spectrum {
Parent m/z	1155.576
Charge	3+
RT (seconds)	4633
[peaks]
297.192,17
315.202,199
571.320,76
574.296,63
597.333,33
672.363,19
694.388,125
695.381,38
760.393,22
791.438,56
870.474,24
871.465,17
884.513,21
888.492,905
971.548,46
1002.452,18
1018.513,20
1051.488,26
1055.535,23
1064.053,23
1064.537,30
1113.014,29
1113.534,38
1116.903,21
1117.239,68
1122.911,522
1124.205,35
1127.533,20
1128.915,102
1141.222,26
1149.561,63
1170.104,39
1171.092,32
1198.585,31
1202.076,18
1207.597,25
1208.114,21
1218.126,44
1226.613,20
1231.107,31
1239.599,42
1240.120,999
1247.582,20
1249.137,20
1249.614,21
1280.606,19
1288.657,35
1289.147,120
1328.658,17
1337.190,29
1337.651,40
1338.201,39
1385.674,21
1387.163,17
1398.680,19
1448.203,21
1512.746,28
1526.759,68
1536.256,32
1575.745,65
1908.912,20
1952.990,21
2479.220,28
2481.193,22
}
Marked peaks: y3 +PAK at 315.202, y6 +PGQ at 597.333, y7 +P at 694.388, y8 +P at 791.438, y9 +P at 888.492, y14 at 1512.746, y24(2+) at 1247.582, b5 at 571.320, b8 +VTL at 884.513, b9 +S at 971.548, b19 at 1952.990, b22(2+) +RTE at 1170.104, b25(2+) +GT[+79.9663]P at 1337.651, b30(2+) at 1575.745, y3-18 at 297.192, y9-17 at 871.465, y10-18 at 1051.488, y21-98(2+) at 1064.053, y24-98(2+) at 1198.585, b24-98 at 2479.220, b24-98(2+) at 1240.120, b24-17(2+) at 1280.606, b25-98(2+) at 1288.657, b25-18(2+) at 1328.658, b26-98(2+) at 1337.190, b30-98(2+) at 1526.759, prec-98(3+) at 1122.911, prec-18(3+) at 1149.561, int(PPPPGQ) at 574.296
Match: SVRLDVTLSPGDVAGIGWERTEGT[+79.9663]PPPPGQPAK [0.80]

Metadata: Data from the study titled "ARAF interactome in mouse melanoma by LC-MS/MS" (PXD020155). Species sampled: Mus musculus. Conditions of this sample: strain: NRAS-mutated mouse melanoma cells; material: cultured melanoma cells; medium: HAM F-12 with 10% fetal bovine serum; extract: anti-ARAF immunoprecipitation, on-bead tryptic digest. Peptides were produced with trypsin as the protease. Setup: Q Exactive HF-X, HCD.